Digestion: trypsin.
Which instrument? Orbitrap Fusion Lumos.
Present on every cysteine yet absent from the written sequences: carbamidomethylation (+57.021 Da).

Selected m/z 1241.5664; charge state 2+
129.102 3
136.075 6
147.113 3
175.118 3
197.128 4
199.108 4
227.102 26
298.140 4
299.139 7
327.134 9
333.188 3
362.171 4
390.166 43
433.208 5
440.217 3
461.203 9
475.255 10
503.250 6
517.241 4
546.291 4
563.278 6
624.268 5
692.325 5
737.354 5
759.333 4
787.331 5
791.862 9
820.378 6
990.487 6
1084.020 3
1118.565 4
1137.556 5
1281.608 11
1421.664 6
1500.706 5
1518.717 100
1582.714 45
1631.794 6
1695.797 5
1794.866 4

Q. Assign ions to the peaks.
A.
y15-CH4SO: 1518.717
y15: 1582.714
PEY internal: 390.166
y12: 1281.608
y15++: 791.862
YAPE internal: 461.203
b2: 327.134
a2: 299.139
y5: 563.278
y16-CH4SO: 1631.794
y7: 820.378
imm Y: 136.075
PEYI internal: 503.250
y14-CH4SO: 1421.664
y9: 990.487
y16: 1695.797
b5: 624.268
b6: 787.331
y6: 692.325
y10: 1137.556
a6: 759.333
APE internal: 298.140
y17-CH4SO: 1794.866
y1: 175.118
y3: 333.188

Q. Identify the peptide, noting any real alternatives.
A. YYAPEYIPGM(+15.99)GSFGIQETEASR 99%

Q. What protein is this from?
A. Porin (CTM59_01745, A0A2M8TLR1), residues 710 to 731 (other genes whose proteins hold it: 13).

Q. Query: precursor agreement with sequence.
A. The deviation from the calculated m/z of 1241.5652 is +1.0 ppm.